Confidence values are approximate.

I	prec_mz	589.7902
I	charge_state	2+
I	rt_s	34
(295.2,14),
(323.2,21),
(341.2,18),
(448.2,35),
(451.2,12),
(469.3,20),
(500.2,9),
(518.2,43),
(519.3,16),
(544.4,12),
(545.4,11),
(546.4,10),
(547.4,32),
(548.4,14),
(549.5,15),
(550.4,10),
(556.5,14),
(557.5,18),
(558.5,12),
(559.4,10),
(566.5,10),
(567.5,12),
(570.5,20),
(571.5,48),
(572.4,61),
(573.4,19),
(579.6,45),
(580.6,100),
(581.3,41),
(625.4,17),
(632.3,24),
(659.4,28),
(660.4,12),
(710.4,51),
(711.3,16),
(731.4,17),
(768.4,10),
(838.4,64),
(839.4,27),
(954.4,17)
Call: [Delta:H(2)C(2)]-GGTVQYVDASR 75%
Neutral mass: 1177.566 Da
Assignments:
323.2	b4-H2O
341.2	b4
448.2	y4
451.2	b5-H2O
469.3	b5
547.4	y5
580.6	precursor-H2O²⁺
632.3	b6
710.4	y6
711.3	y6 13C
731.4	b7
838.4	y7
839.4	y7 13C

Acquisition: Proteolysis: trypsin. The data come from LTQ Orbitrap Velos. Fragment m/z values are accurate only to about 0.5.